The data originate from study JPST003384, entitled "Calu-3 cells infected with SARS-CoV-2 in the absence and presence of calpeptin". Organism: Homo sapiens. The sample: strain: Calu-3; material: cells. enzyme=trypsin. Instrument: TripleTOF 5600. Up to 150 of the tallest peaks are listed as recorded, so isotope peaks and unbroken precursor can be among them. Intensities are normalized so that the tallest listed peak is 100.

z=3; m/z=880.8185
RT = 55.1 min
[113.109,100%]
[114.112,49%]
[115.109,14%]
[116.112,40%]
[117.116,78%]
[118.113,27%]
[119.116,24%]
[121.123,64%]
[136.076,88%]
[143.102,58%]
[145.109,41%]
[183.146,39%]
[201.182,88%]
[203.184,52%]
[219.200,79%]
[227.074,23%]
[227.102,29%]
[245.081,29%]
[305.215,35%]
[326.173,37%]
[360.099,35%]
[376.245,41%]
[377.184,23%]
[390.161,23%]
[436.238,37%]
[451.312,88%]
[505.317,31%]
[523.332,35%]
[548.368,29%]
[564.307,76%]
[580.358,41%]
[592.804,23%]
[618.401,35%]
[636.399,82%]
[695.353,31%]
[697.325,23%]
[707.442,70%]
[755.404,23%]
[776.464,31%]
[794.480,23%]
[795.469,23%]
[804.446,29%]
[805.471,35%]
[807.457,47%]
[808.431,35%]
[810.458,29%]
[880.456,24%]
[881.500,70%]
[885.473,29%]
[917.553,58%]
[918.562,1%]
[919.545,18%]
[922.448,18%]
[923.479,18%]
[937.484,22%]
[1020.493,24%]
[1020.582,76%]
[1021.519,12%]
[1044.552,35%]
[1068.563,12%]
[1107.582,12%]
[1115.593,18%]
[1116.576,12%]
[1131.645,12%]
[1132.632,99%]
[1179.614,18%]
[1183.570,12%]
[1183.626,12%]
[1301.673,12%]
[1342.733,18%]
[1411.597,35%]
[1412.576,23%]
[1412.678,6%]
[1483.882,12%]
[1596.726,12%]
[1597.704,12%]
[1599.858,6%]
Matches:
1. [iTRAQ8plex]-AFLASPEYVNLPINGNGK[iTRAQ8plex]Q: 90%
Modifications: an iTRAQ 8-plex tag on the N-terminus and an iTRAQ 8-plex tag on K18
Backbone bonds with an ion: 8 of 18
Protein: Glutathione S-transferase P (GSTP1, P09211)
Organism: Homo sapiens
Order not shown by the fragments: F2-L3, P6-E7, V9-L11, P12-N14, G15-Q19
Explained peaks: reporter 113.109 | reporter 114.112 | reporter 115.109 | reporter 116.112 | reporter 117.116 | reporter 118.113 | reporter 119.116 | reporter 121.123 | imm. Y 136.076 | tag ion 305.215 | b1 376.245 | int YVN 377.184 | b2-H2O 505.317 | b3-H2O 618.401 | b3 636.399 | b4 707.442 | b5-H2O 776.464 | b5 794.480 | y5 807.457 | b7 1020.582 | y8 1131.645 | b8 1183.626